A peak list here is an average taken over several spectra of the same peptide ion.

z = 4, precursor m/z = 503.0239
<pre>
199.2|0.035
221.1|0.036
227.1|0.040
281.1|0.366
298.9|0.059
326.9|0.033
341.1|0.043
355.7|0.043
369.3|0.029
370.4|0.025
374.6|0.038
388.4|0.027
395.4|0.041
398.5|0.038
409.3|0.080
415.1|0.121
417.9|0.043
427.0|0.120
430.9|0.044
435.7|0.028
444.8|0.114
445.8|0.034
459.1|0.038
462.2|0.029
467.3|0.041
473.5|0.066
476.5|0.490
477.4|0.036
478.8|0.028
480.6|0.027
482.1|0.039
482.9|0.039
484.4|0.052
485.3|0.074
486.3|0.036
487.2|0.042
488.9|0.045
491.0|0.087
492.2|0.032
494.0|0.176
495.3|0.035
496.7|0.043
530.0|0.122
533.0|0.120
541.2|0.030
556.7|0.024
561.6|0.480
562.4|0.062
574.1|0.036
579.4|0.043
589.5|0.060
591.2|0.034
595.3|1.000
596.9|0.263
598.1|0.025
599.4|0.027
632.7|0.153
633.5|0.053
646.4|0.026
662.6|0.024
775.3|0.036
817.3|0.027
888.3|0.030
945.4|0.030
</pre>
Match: IIDKM(+15.99)EAAGLVEKPEPPR 99%
PTMs: oxidation on M5
Molecular formula: C88H149N23O28S
Share of listed intensity explained: 56%
Bonds covered: 8 of 17
Taxon: Schizosaccharomyces pombe
Order not shown by the fragments: D3-A7, E12-K13, P14-E15, P16-R18
Peak labels:
199.2 → a2
227.1 → b2
369.3 → y3
409.3 → b7²⁺
427.0 → y7²⁺
444.8 → b8²⁺
476.5 → y8²⁺
530.0 → b10²⁺
533.0 → y9²⁺
561.6 → y10²⁺
595.3 → y5
596.9 → y11²⁺
632.7 → y12²⁺ or y17³⁺
817.3 → b7
888.3 → b8
945.4 → b9

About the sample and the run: This sample is of Schizosaccharomyces pombe origin. Fragmentation type: CID. Fragments were measured at unit resolution, so match them within 0.5 m/z.